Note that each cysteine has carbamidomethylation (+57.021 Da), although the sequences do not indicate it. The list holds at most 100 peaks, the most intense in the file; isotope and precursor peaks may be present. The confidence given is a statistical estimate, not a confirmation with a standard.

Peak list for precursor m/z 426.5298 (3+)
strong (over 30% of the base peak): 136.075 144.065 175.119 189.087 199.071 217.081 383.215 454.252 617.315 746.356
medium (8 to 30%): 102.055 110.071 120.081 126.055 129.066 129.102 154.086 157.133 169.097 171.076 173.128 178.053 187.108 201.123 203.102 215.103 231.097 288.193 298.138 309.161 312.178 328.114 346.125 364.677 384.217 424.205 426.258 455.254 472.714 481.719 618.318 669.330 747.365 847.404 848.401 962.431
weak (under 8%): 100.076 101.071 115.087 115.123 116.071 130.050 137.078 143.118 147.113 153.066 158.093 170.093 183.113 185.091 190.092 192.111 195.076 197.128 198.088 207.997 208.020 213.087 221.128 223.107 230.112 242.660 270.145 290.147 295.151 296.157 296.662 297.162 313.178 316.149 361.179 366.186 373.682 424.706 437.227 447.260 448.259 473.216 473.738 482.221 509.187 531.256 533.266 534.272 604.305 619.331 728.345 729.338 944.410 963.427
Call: DTVDTEYAAHR
Est. probability: 0.99
Elemental formula: C53H80N16O21; Calculated mass: 1276.5684 Da; Precursor mass error: -0.6 ppm; Matched intensity: 72%; Bonds covered: 9 of 10; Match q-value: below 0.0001; Source protein: DNA 3'-5' helicase (RAM_43870, A0A9R0P6W7); Protein positions: 515-525; Species: Amycolatopsis mediterranei; Neutral mass: 1276.568 Da
Assigned peaks: a2 189.087, y5 617.315, y4 454.252, y1 175.119, b2 217.081, y3 383.215, imm. Y 136.075, y6 746.356, b2-H2O 199.071, y7 847.404, y5 M+1 618.318, imm. E 102.055, y8 962.431, y2 312.178, internal-DTE-H2O 328.114, internal-TV-CO 173.128, internal-VD 215.103, y4 M+1 455.254, y6-H2O^2 364.677, y6 M+1 747.365, y8^2 481.719, internal-TE 231.097, internal-TE-CO 203.102, imm. H 110.071, b3-H2O 298.138, y7^2 424.205, y8-H2O^2 472.714, internal-VD-CO 187.108, y3 M+1 384.217, internal-TV 201.123, y7 M+1 848.401, internal-DTE 346.125, y5^2 309.161, y8 M+1 963.427, y8^2 M+1 482.221, y8-H2O^2 M+1 473.216, b3 316.149, y3-NH3 366.186, a2 M+1 190.092, internal-TE-H2O 213.087, y6^2 373.682, y6-H2O 728.345, internal-TV-H2O 183.113, imm. Y M+1 137.078, y3^2 192.111, y9^2 531.256, y7^2 M+1 424.706, y1-NH3 158.093, internal-DTEY 509.187, y2-NH3 295.151, y4-NH3 437.227

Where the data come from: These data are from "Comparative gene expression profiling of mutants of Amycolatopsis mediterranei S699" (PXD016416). organism=Amycolatopsis mediterranei S699. The sample: material: cells. Digested with trypsin. Mass spectrometer used: Q Exactive.